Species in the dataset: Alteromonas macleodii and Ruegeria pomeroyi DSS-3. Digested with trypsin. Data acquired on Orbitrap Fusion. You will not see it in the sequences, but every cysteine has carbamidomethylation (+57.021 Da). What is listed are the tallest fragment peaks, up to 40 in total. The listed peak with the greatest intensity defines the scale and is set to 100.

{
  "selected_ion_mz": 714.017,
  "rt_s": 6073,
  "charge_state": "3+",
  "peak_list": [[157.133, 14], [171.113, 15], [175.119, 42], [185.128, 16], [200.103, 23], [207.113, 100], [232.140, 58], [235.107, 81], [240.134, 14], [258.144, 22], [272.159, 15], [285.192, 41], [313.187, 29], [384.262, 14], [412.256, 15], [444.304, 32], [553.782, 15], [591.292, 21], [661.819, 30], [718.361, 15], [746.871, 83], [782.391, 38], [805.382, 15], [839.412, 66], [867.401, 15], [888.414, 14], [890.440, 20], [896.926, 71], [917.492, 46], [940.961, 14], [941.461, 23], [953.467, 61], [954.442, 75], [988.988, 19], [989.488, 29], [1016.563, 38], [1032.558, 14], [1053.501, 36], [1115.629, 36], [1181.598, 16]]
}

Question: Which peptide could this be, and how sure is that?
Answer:
- YALDNAGLSEAEFEADLRR: high

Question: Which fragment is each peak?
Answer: 157.133: internal-AL-CO, 171.113: internal-GL, 175.119: y1, 185.128: internal-AL, 207.113: a2, 235.107: b2, 444.304: y3, 553.782: y9 2+, 661.819: y11 2+, 718.361: y12 2+, 746.871: y13 2+, 782.391: y14 2+, 839.412: y15 2+, 888.414: b9-NH3, 896.926: y16 2+, 953.467: y17 2+, 988.988: y18 2+, 989.488: y18 2+ 13C
Probably mixed in: SGLTGLADNQKVSFEMLDGR/3 at m/z 713.35, with 232.140: y2, 258.144: b3, 591.292: y5, 867.401: y7, 1053.501: y9, 1181.598: y10